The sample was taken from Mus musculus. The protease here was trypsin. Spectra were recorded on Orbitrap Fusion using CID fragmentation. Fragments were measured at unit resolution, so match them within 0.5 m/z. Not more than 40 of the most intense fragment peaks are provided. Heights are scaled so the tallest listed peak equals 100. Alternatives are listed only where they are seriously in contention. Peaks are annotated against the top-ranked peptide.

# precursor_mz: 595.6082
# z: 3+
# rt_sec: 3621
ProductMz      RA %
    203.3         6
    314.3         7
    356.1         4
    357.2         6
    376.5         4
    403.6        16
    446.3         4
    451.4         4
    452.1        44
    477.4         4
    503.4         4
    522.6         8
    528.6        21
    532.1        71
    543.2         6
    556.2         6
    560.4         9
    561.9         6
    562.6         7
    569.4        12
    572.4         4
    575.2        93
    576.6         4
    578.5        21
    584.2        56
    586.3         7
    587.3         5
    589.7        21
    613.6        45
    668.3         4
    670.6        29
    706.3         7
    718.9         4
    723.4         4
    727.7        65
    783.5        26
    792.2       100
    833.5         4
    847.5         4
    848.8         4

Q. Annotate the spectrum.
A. y3 +YEK(tmt) (668.3), y5²⁺ +PH (452.1), y6²⁺ +C(cam) (532.1), y7²⁺ +Y (613.6), y8²⁺ +N (670.6), y9²⁺ +N (727.7), y10²⁺ +E (792.2), y10³⁺ (528.6), b2 +TT (203.3), b4 +EN (446.3), b5 +N (560.4), b6 +Y (723.4), b5-NH3 (543.2), y4²⁺ or y7-H2O³⁺ (403.6), prec-H2O³⁺ (589.7)

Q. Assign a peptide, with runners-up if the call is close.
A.
  TTENNYC(cam)PHYEK(tmt) (99%)